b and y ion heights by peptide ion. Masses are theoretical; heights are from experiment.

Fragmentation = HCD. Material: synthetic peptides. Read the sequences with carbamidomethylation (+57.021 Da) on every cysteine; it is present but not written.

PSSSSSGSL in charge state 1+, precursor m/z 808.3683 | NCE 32
185.092|100%(b2) 359.156|68%(b4) 537.251|59%(y6) 272.124|58%(b3) 446.188|46%(b5)
450.219|39%(y5) 677.274|27%(b8) 219.134|25%(y2) 590.242|25%(b7) 533.220|23%(b6)
276.155|22%(y3)

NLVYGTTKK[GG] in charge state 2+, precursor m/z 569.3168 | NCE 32
811.431|100%(y6) 910.499|56%(y7) 228.134|52%(b2) 648.367|41%(y5) 327.203|40%(b3)
389.251|12%(y2) 490.298|10%(y3) 591.346|8%(y4) 406.219|3%(y6 2+) 261.156|2%(y1)
455.753|1%(y7 2+)

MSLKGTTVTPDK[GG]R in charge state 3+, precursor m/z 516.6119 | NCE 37
629.337|100%(y4) 417.257|86%(y2) 315.172|35%(y4 2+) 730.384|26%(y5) 532.284|18%(y3)
719.376|18%(b7) 175.119|11%(y1) 818.444|8%(b8) 219.080|5%(b2) 365.696|5%(y5 2+)
618.328|5%(b6) 460.259|4%(b4) 1088.569|4%(y9) 517.280|3%(b5) 829.453|3%(y6)
332.164|2%(b3) 608.836|2%(y10 2+) 930.500|2%(y7)

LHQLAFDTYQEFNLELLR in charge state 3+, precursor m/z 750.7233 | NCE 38
904.525|100%(y7) 379.209|91%(b3) 1033.568|77%(y8) 251.150|74%(b2) 175.119|71%(y1)
757.457|66%(y6) 563.330|62%(b5) 530.330|59%(y4) 401.287|52%(y3) 643.414|47%(y5)
1161.626|36%(y9) 926.473|30%(b8) 288.203|29%(y2) 492.293|29%(b4) 710.398|28%(b6)
825.425|27%(b7) 463.740|10%(b8 2+) 1089.536|10%(b9) 1324.690|4%(y10) 1217.595|3%(b10)

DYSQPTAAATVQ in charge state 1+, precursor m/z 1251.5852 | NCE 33
279.098|100%(b2) 758.404|56%(y8) 834.363|46%(b8) 763.326|38%(b7) 147.076|35%(y1)
366.130|35%(b3) 246.145|31%(y2) 494.188|29%(b4) 905.400|23%(b9) 418.230|15%(y4)
347.193|10%(y3) 692.289|10%(b6) 489.267|8%(y5) 560.304|6%(y6) 1006.448|6%(b10)

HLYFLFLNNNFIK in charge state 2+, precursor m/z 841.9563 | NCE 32
251.150|100%(b2) 1432.762|52%(y11) 1009.547|28%(y8) 1269.699|27%(y10) 414.214|24%(b3)
821.434|21%(b6) 674.366|19%(b5) 561.282|17%(b4) 749.394|17%(y6) 1122.631|15%(y9)
147.113|14%(y1) 862.478|8%(y7) 1545.846|8%(y12) 934.519|6%(b7) 1276.647|6%(b10)
260.197|5%(y2) 635.351|5%(y5) 1162.604|5%(b9)

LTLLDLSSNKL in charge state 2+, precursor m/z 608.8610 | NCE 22
776.415|100%(y7) 1002.583|84%(y9) 215.139|80%(b2) 889.499|71%(y8) 548.304|51%(y5)
501.795|47%(y9 2+) 543.314|47%(b10 2+) 441.307|33%(b4) 556.334|31%(b5) 661.388|31%(y6)
669.418|31%(b6) 328.223|29%(b3) 461.272|24%(y4) 1103.631|20%(y10) 552.319|11%(y10 2+)
756.450|11%(b7) 1085.620|11%(b10) 132.102|9%(y1) 260.197|9%(y2) 374.240|9%(y3)
957.525|4%(b9)

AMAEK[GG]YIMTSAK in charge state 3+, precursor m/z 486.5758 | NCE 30
537.270|100%(y5) 406.230|45%(y4) 650.354|44%(y6) 813.417|44%(y7) 203.085|29%(b2)
305.182|25%(y3) 147.113|18%(y1) 628.321|17%(y10 2+) 528.281|16%(y8 2+) 808.366|16%(b6)
218.150|13%(y2) 1055.555|9%(y8) 274.122|8%(b3) 645.302|7%(b5) 269.139|3%(y5 2+)
403.165|3%(b4) 592.803|3%(y9 2+) 693.841|3%(y11 2+) 921.450|3%(b7) 325.681|2%(y6 2+)
203.618|1%(y4 2+)

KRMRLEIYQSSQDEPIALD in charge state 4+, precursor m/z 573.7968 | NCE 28
882.939|100%(b14 2+) 621.312|69%(b15 3+) 134.045|58%(y1) 247.129|38%(y2) 588.961|34%(b14 3+)
818.417|26%(b13 2+) 760.904|25%(b12 2+) 609.842|23%(b9 2+) 653.358|20%(b10 2+) 1023.525|17%(b17 2+)
545.947|15%(b13 3+) 682.686|14%(b17 3+) 696.874|13%(b11 2+) 528.303|10%(y5) 659.007|10%(b16 3+)
988.007|10%(b16 2+) 545.813|9%(b8 2+) 406.897|6%(b9 3+) 318.166|3%(y3) 435.908|3%(b10 3+)
720.381|3%(b18 3+) 464.281|2%(b7 2+) 507.605|2%(b12 3+) 657.345|2%(y6)

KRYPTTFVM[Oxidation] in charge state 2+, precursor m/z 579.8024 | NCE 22
497.279|100%(b8 2+) 166.053|72%(y1) 993.552|71%(b8) 894.483|43%(b7) 265.122|40%(y2)
447.745|19%(b7 2+) 412.190|9%(y3) 747.415|7%(b6) 874.401|7%(y7) 1030.503|6%(y8)
285.203|5%(b2) 513.238|5%(y4) 711.338|5%(y6) 646.367|3%(b5) 545.319|2%(b4)

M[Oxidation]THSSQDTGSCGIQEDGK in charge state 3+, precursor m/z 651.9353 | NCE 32
746.368|100%(y7) 576.262|54%(y5) 906.399|50%(y8) 803.299|41%(b7) 1050.452|35%(y10)
448.204|31%(y4) 204.134|30%(y2) 319.161|27%(y3) 993.431|22%(y9) 452.677|21%(b8 2+)
453.703|20%(y8 2+) 961.368|20%(b9) 688.272|19%(b6) 689.346|18%(y6) 402.153|16%(b7 2+)
904.346|13%(b8) 1048.400|12%(b10) 481.188|11%(b9 2+) 1265.452|11%(b12) 473.181|10%(b4)
386.149|8%(b3) 560.213|8%(b5) 524.704|7%(b10 2+) 633.230|6%(b12 2+) 344.640|5%(b6 2+)
497.219|5%(y9 2+) 1151.500|5%(y11) 147.113|4%(y1) 249.090|4%(b2) 525.730|1%(y10 2+)
1378.536|1%(b13)

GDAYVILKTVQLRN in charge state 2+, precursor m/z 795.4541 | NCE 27
730.421|100%(y6) 858.516|96%(y7) 971.600|89%(y8) 709.430|84%(y12 2+) 506.225|83%(b5)
1084.684|73%(y9) 619.309|63%(b6) 407.156|57%(b4) 729.427|38%(b13 2+) 592.380|36%(y10 2+)
244.093|28%(b3) 542.846|28%(y9 2+) 629.373|28%(y5) 732.393|27%(b7) 673.911|22%(y11 2+)
530.305|21%(y4) 1183.752|21%(y10) 289.162|12%(y2) 402.246|11%(y3) 961.535|9%(b9)
486.303|6%(y8 2+) 429.761|4%(y7 2+) 766.943|4%(y13 2+) 860.488|4%(b8) 1060.604|3%(b10)
1346.815|3%(y11) 133.061|2%(y1) 1188.662|2%(b11) 1301.746|2%(b12) 173.056|1%(b2)